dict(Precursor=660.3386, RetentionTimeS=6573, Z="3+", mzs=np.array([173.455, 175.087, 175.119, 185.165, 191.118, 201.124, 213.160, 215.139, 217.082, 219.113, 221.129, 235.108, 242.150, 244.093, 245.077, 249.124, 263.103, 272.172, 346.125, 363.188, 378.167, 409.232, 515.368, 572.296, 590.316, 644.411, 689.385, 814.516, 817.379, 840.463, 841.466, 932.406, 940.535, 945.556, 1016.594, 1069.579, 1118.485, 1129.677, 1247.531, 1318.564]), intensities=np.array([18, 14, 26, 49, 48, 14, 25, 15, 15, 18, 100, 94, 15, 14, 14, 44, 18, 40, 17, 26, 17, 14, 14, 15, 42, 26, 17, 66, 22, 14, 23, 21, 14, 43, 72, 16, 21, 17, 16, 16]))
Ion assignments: 191.118 -> a2 | 219.113 -> b2 | 363.188 -> y3 | 572.296 -> y6-H2O | 590.316 -> y6 | 689.385 -> y7
Match: AFDDLTGKAEELVGAVTDK
Estimated probability: 0.60

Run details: The sample derives from Fusobacterium nucleatum subsp. nucleatum ATCC 23726. The sample: strain: ATCC 23726; material: cells; genome: NZ_CP028109.1. Enzymatic digestion was performed using trypsin. For these measurements the instrument was Orbitrap Fusion and fragmentation was done by HCD.